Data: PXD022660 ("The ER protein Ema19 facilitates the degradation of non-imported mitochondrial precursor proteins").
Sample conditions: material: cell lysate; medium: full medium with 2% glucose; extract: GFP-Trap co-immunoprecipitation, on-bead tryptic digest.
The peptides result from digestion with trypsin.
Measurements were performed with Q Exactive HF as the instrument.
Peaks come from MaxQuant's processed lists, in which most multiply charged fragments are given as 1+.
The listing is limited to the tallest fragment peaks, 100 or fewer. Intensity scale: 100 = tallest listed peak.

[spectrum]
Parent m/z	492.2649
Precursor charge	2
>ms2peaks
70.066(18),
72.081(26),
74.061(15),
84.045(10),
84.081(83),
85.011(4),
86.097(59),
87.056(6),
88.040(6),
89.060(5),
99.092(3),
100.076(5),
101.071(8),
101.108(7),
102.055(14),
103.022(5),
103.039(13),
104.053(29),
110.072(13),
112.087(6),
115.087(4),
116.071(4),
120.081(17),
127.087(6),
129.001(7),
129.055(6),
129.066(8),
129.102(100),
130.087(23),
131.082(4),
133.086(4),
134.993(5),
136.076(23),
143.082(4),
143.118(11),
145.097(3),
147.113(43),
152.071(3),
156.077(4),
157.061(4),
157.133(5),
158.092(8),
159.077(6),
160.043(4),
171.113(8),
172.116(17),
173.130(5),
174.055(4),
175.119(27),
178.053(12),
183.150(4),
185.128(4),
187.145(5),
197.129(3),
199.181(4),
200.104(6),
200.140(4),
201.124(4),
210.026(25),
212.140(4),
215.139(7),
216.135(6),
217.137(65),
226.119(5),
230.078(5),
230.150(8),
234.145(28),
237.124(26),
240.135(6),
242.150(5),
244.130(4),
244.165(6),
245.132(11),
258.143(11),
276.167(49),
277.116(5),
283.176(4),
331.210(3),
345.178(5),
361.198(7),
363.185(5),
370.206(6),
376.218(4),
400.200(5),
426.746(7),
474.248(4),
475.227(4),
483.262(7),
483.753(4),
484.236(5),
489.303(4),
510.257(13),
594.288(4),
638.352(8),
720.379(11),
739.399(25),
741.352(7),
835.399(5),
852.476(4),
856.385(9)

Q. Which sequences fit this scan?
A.
- MLTKFESK 99%

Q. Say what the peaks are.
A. 129.10 = y_1-H2O, 84.08 = immonium K-NH3, 217.14 = a_2, 86.10 = immonium L/I, 147.11 = y_1, 104.05 = immonium M, 234.15 = y_2, 739.40 = y_6, 130.09 = y_1-NH3, 120.08 = immonium F, 74.06 = immonium T, 102.06 = immonium E, 510.26 = y_4, 245.13 = b_2, 84.05 = immonium E-H2O, 638.35 = y_5, 426.75 = y_7 2+, 361.20 = y_6-H2O 2+, 483.26 = parent-H2O 2+, 101.11 = immonium K, 216.14 = y_2-H2O, 370.21 = y_6 2+, 345.18 = y_3-H2O, 363.19 = y_3, 483.75 = parent-NH3 2+, 852.48 = y_7

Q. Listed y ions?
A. y1, y2, y3, y4, y5, y6 and y7.

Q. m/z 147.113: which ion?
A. m/z 147.113 corresponds to y_1, i.e. the last residue (K), charge 1+.

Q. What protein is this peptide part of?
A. Coatomer subunit alpha (COP1, P53622, Saccharomyces cerevisiae), residues 3 to 10.